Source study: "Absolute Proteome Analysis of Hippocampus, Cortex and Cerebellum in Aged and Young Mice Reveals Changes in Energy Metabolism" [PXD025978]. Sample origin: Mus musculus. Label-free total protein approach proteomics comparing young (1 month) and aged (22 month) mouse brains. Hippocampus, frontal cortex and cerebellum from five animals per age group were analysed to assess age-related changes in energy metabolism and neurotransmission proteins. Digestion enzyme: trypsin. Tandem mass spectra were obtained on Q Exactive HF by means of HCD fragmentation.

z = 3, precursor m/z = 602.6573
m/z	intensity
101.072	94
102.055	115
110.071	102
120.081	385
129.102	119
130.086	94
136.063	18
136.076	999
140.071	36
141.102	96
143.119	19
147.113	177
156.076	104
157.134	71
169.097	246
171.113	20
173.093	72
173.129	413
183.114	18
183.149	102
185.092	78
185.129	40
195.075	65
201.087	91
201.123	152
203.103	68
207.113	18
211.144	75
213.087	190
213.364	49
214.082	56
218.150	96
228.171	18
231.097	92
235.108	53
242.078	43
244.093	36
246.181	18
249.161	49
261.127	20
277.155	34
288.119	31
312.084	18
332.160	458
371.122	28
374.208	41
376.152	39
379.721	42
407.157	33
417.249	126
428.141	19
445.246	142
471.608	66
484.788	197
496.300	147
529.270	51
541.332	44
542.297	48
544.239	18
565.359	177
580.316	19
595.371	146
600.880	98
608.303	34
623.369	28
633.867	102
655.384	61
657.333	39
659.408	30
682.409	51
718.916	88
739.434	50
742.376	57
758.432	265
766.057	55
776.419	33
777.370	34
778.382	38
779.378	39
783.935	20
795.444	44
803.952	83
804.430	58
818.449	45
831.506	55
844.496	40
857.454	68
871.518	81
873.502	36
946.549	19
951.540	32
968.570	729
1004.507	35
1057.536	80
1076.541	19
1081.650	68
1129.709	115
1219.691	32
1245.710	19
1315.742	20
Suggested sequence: ETYPAYLPLYVARLH - firm
Modifications: none; Theoretical neutral mass: 1804.9512 Da; Matched intensity: 46%; Cleavages seen: 10 of 14; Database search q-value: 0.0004; Organism: Mus musculus; Observed mass: 1804.950 Da; Termini: one end was not made by the enzyme
Marked peaks: 136.076 -> Y immonium, 968.570 -> y8+, 332.160 -> int(YPA), 758.432 -> y6+, 484.788 -> y8++, 213.087 -> b2-H2O+, 496.300 -> y4+, 595.371 -> y5+, 445.246 -> int(PAYL), 102.055 -> a1+, 156.076 -> y1+, 110.071 -> H immonium, 231.097 -> b2+, 871.518 -> y7+, 1081.650 -> y9+, 203.103 -> a2+, 471.608 -> y12+++, 655.384 -> int(PAYLPL), 542.297 -> int(PAYLP), 541.332 -> y9++, 379.721 -> y6++, 374.208 -> int(YLP), 376.152 -> b3-H2O+, 951.540 -> y8-NH3+, 1315.742 -> y11+, 544.239 -> b5-H2O+